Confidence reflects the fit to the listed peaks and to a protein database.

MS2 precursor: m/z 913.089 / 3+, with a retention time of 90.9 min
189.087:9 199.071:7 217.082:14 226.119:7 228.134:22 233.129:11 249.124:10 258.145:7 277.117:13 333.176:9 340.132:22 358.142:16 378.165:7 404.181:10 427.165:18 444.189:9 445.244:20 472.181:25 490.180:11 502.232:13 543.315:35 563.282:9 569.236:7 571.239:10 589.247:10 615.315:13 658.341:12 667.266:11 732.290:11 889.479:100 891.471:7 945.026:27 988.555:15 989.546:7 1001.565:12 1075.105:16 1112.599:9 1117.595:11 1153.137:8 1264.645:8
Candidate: C[+39.9949]TLNPYYNESFTFEVPFEQIQK (confidence 40%) / none of these (confidence 60%)
Measured neutral mass: 2736.245 Da
Identified fragments:
889.479	y7
445.244	y7++
988.555	y8
1117.595	y9
1264.645	y10
358.142	b3
472.181	b4
569.236	b5
732.290	b6
258.145	y2-NH3
340.132	b3-H2O
444.189	a4
189.087	int ES-CO
199.071	int ES-H2O
217.082	int ES
228.134	int LN
249.124	int FT
277.117	int FE
378.165	int TFE
615.315	int PFEQI
667.266	int PYYNE

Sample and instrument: The sample under study is from Psylliodes chrysocephalus. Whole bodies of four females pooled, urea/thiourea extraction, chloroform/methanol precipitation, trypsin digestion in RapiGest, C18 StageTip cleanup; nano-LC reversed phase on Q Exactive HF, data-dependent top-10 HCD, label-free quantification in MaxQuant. The sample: material: whole body, adult females (pool of 4). The sample was digested using trypsin. The technique used to fragment the peptides was HCD.